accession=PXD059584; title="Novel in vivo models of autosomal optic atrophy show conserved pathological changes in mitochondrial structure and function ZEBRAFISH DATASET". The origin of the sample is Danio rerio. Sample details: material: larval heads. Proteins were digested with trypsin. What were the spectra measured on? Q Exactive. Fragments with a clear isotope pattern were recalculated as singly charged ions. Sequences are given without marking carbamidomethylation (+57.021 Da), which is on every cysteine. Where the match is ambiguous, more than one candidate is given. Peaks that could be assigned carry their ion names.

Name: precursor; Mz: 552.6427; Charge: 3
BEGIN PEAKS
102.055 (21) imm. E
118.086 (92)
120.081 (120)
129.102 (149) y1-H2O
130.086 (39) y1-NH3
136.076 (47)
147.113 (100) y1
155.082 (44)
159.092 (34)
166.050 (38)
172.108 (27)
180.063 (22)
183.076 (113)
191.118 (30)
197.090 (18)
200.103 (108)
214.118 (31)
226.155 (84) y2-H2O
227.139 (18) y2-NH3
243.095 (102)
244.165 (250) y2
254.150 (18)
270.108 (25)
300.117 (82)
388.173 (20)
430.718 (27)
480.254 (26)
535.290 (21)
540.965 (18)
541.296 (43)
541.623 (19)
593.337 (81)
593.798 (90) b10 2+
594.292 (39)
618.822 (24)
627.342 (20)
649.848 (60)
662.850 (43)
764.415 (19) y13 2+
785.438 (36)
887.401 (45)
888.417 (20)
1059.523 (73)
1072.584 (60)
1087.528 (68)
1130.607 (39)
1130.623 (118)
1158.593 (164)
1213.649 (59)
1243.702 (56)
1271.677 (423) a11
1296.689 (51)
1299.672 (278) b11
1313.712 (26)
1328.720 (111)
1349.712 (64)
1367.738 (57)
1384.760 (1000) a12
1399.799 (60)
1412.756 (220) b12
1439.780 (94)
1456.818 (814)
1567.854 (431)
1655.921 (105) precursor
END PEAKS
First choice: QSERETELRGLLPK - 90%
Chemical formula: C70H122N22O24
Share of listed intensity explained: 42%
Bonds covered: 5 of 13
Protein match: Microtubule-actin cross-linking factor 1 isoform X1 (macf1a, A0AB32T8N6)
Position in protein: 4906-4919
Precursor neutral mass: 1654.906 Da
Residues the ladder does not order: S2-G10